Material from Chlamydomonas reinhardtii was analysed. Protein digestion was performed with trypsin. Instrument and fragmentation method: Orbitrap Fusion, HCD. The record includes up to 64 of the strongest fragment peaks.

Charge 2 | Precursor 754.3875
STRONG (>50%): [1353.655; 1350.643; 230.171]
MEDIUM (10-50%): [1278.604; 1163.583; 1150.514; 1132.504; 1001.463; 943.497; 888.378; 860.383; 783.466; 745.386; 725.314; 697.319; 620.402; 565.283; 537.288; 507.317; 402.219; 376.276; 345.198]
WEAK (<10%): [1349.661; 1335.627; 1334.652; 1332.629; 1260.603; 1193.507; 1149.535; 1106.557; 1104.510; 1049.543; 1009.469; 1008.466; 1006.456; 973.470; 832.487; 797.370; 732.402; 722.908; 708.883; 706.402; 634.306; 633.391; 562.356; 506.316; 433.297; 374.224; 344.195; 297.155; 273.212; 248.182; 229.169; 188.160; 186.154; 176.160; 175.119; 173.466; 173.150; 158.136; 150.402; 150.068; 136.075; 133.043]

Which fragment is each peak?
376.276 is y1 +K(tmt); 507.317 is y2 +M; 620.402 is y3 +L; 783.466 is y4 +Y; 943.497 is y5 +C(cam); 1106.557 is y6 +Y; 1163.583 is y7 +G; 345.198 is b1 +(tmt)-D; 402.219 is b2 +G; 565.283 is b3 +Y; 725.314 is b4 +C(cam); 888.378 is b5 +Y; 1001.463 is b6 +L; 1132.504 is b7 +M; 374.224 is a2; 537.288 is a3; 697.319 is a4; 860.383 is a5; 973.470 is a6; 1104.510 is a7; 745.386 is p-H2O++; 133.043 is Imm-C(cam); 136.075 is Imm-Y; 230.171 is whole tag

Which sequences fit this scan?
(tmt)-DGYC(cam)YLMK(tmt)
Conf.: secure